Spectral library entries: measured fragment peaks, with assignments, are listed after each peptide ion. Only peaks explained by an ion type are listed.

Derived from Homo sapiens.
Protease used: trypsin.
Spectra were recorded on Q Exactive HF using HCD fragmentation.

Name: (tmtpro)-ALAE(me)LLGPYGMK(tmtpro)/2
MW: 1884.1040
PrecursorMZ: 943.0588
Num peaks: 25
305.215 27 intact tag
328.187 5 int. LAE(me)
348.256 14 a_1
376.252 71 b_1
451.320 61 y_1
461.341 8 a_2
489.336 44 b_2
532.379 4 a_3
560.373 67 b_3
582.361 13 y_2
639.383 38 y_3
675.434 11 a_4
703.432 100 b_4
788.518 14 a_5
816.516 75 b_5
899.499 43 y_5
929.600 39 b_6
956.521 84 y_6
986.620 25 b_7
1069.606 26 y_7
1182.690 15 y_8
1303.752 4 b_10
1325.739 9 y_9
1396.787 7 y_10
1509.863 3 y_11
How sure: 90%

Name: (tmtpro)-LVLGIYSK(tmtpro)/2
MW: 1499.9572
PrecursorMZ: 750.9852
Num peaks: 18
305.215 45 intact tag
390.304 34 a_1
418.299 100 b_1
451.321 50 y_1
489.372 5 a_2
517.368 48 b_2
538.353 26 y_2
630.452 28 b_3
687.474 26 b_4
701.416 36 y_3
772.563 7 a_5
800.558 25 b_5
814.502 6 y_4
871.522 30 y_5
963.623 11 b_6
984.607 21 y_6
1050.662 7 b_7
1083.676 15 y_7
How sure: 99%